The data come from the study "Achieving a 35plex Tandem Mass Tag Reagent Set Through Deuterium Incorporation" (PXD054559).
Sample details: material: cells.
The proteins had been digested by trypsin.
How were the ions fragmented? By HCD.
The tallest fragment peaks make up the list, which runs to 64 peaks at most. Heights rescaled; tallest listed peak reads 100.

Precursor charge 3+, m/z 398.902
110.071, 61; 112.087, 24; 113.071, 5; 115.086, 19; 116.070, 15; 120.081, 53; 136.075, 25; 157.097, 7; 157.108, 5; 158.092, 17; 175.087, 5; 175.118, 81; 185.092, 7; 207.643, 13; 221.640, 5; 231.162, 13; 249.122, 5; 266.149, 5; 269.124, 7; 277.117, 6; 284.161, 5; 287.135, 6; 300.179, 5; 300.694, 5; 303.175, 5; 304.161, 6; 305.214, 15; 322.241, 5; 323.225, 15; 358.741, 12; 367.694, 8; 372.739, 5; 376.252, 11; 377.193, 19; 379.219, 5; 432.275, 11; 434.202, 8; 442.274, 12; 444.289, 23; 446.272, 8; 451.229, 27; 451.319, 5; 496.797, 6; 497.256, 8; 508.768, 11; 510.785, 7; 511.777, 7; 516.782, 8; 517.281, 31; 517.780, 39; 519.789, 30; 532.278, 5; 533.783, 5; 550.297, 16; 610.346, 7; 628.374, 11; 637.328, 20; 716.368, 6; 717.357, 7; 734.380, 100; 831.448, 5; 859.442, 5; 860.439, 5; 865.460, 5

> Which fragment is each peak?
y_1 +R 175.118, y_2 +E 304.161, y_3 +F 451.229, y_4 +V 550.297, y_5 +S 637.328, y_6 +P 734.380, y_6 2+ 367.694, b_1 2+ +(tmtpro)-R 231.162, b_4 2+ +PSV 372.739, b_5 2+ +F 446.272, y_1-H2O 157.108, y_1-NH3 158.092, y_2-NH3 287.135, y_3-NH3 434.202, y_6-H2O 716.368, y_6-NH3 717.357, b_3-NH3 628.374, internal-PS-CO 157.097, internal-PS 185.092, internal-FE-CO 249.122, internal-PSV-H2O 266.149, internal-FE 277.117, internal-PSV 284.161, R-NH3 immonium 112.087, F immonium 120.081, tag ion 305.214

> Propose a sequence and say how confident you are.
(tmtpro)-RPSVFER
Assignment confidence: 99%

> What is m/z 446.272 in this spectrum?
For m/z 446.272, the assignment is b_5 2+: the first 5 residues (RPSVF), charge 2+.

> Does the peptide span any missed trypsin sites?
There are none.

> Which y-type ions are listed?
y1, y2, y3, y4, y5 and y6.

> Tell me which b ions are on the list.
b1, b4 and b5.